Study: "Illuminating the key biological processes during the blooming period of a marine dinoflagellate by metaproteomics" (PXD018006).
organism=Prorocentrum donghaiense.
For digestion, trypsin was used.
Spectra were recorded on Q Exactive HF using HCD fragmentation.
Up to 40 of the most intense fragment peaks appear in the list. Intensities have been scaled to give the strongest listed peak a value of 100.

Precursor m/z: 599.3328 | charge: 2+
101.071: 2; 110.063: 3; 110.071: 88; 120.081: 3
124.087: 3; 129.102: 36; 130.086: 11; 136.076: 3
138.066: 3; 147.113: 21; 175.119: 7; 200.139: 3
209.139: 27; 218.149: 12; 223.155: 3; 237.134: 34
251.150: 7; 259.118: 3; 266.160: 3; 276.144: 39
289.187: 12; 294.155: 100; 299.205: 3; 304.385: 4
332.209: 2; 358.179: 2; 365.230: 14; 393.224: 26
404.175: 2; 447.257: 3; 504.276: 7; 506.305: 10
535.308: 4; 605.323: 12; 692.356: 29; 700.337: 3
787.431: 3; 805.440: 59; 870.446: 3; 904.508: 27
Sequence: GVHVLSTGGTAAK [confident]
Modified residues: none
Molecular formula: C51H88N16O17
Calculated mass: 1196.6513 Da
Intensity explained: 91%
Backbone bonds with an ion: 9 of 12
Order not shown by the fragments: G1-H3, G9-T10
Assigned peaks:
110.07: immonium H
129.10: a2
130.09: y1-NH3
147.11: y1
200.14: y2-H2O
209.14: internal VH-CO
218.15: y2
237.13: internal VH
266.16: a3
276.14: b3-H2O
289.19: y3
294.16: b3
365.23: a4
393.22: b4
447.26: y5
504.28: y6
506.31: b5
605.32: y7
692.36: y8
787.43: y9-H2O
805.44: y9
904.51: y10